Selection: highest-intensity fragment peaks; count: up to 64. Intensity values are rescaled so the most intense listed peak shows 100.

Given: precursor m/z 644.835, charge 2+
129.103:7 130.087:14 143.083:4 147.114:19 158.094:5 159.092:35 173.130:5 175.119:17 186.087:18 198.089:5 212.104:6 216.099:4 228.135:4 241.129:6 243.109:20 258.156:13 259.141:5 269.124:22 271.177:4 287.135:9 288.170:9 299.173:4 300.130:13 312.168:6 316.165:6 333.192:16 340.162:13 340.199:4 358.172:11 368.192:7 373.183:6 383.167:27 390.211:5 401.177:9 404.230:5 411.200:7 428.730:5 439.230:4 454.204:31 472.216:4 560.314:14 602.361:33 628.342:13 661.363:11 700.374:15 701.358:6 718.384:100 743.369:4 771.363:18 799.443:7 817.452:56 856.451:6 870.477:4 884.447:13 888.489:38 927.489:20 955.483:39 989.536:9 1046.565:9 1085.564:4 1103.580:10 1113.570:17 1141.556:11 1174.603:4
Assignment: (carb)-AAGGTAVGTGLNTR, probability 99%
PTMs: carbamylation on the N-terminus; Calculated monoisotopic mass: 1287.6531 Da; Bond coverage: 10 of 13; Observed mass: 1287.655 Da; Residues whose order the peaks leave open: A1-A2, G10-L11, N12-T13
Fragment ions:
ion	m/z
y1	175.12
y3	390.21
y5	560.31
y6	661.36
y7	718.38
y8	817.45
y9	888.49
y10	989.54
y11	1046.57
y12	1103.58
b2	186.09
b3	243.11
b4	300.13
b5	401.18
b6	472.22
y2-H2O	258.16
y2-NH3	259.14
y3-NH3	373.18
y7-H2O	700.37
y7-NH3	701.36
y8-H2O	799.44
y9-H2O	870.48
y12-H2O	1085.56
b5-H2O	383.17
b6-H2O	454.20
a2	158.09
internal-NT-H2O	198.09
internal-NT	216.10
internal-LN	228.14
internal-AGGT	287.14

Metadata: Sample organism: Homo sapiens. Fragmentation type: HCD.